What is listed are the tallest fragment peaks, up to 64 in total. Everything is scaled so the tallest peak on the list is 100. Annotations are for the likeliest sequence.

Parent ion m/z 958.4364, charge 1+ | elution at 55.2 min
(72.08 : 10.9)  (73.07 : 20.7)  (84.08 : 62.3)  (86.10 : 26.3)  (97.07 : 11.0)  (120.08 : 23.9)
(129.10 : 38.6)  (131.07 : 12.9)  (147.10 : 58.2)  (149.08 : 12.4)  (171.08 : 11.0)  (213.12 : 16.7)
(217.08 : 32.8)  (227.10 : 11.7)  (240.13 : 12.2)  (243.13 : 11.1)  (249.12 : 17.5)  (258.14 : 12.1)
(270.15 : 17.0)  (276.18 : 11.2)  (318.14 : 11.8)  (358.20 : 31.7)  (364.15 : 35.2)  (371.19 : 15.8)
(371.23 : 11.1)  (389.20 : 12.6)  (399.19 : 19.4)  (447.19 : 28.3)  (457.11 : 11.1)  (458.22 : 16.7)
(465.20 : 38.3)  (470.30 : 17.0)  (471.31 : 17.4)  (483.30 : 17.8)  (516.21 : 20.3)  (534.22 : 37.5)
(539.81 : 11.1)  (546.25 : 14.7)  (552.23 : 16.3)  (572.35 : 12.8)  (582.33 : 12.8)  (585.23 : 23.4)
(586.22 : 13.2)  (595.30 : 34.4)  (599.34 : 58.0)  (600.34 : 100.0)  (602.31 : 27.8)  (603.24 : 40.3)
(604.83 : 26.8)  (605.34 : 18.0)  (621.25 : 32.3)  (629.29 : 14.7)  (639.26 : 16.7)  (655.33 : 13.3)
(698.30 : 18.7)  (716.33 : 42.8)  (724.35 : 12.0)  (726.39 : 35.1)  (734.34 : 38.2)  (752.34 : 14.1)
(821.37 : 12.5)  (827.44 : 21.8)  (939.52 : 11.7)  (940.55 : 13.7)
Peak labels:
595.30,y6
217.08,b2
364.15,b3
465.20,b4
552.23,b5
639.26,b6
752.34,b7
389.20,y4-H2O
724.35,y7-H2O
447.19,b4-H2O
534.22,b5-H2O
621.25,b6-H2O
734.34,b7-H2O
821.37,b8-H2O
86.10,immonium L/I
120.08,immonium F
Assignment: SEFTSSLST (secure, 99%)
Formula: C40H63N9O18; Calculated monoisotopic mass: 957.4291 Da; Backbone bonds with an ion: 6 of 8; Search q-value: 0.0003; Source protein: Serine/threonine-protein phosphatase 6 regulatory subunit 3 (PPP6R3, Q5H9R7); Position in protein: 724-732; Observed mass: 957.429 Da; Order not shown by the fragments: S1-E2, S8-T9

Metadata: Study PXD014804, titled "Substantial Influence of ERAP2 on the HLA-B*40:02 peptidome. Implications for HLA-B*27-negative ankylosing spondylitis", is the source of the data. The sample originates from Homo sapiens. Sample details: strain: HMy2.C1R transfected with HLA-B*40:02; material: B lymphoblastoid cells; extract: HLA class I-bound peptides (W6/32 immunoaffinity, acid elution). The peptides under study were measured in the absence of a protease digestion step. Acquisition details: instrument Q Exactive, fragmentation HCD.